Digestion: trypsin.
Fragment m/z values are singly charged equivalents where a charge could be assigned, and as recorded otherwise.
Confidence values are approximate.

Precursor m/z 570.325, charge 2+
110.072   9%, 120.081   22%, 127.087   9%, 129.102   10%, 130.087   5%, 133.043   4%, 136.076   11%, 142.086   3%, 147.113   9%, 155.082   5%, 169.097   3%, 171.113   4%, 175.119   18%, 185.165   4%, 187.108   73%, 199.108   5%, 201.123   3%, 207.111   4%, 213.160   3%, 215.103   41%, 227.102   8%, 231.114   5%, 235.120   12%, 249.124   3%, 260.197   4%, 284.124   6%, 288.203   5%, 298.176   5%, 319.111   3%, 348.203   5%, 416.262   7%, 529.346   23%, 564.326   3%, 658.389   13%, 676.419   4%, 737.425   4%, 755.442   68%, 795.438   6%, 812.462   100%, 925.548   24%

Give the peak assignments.
175.119 (y1) | 288.203 (y2) | 416.262 (y3) | 529.346 (y4) | 658.389 (y5) | 755.442 (y6) | 812.462 (y7) | 925.548 (y8) | 215.103 (b2) | 737.425 (y6-H2O) | 795.438 (y7-NH3) | 187.108 (a2) | 127.087 (int GP-CO) | 155.082 (int GP) | 171.113 (int IG) | 185.165 (int VI-CO) | 199.108 (int PE-CO) | 213.160 (int VI) | 227.102 (int PE) | 284.124 (int GPE)

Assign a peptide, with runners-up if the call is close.
DVIGPELQLR
Estimated confidence: 99%

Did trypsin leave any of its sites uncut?
Missed sites: 0.